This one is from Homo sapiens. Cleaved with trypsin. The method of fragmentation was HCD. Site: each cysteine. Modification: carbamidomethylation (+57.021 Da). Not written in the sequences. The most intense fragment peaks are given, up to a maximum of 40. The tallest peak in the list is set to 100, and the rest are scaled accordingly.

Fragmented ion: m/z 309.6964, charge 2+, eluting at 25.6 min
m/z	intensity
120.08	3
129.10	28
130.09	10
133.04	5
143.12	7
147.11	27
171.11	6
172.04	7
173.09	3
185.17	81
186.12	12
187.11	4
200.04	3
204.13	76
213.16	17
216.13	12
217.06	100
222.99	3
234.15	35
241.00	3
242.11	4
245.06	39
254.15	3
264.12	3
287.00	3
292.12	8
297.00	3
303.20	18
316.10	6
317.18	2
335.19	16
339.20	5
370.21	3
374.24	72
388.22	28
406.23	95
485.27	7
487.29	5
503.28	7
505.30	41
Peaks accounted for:
406.23  y4
185.17  a2
505.30  y5
234.15  y2
129.10  y1-18
388.22  y4-18
147.11  y1
213.16  b2
335.19  y3
216.13  y2-18
130.09  y1-17
143.12  int VA-28
171.11  int VA
487.29  y5-18
173.09  int AT
317.18  y3-18
Assignment: LVATSK 98%
Modified residues: none
Elemental formula: C27H51N7O9
Calculated mass: 617.3748 Da
Mass error: +5.5 ppm
Intensity explained: 51%
Backbone bonds with an ion: 5 of 5
Precursor neutral mass: 617.378 Da
Order not shown by the fragments: none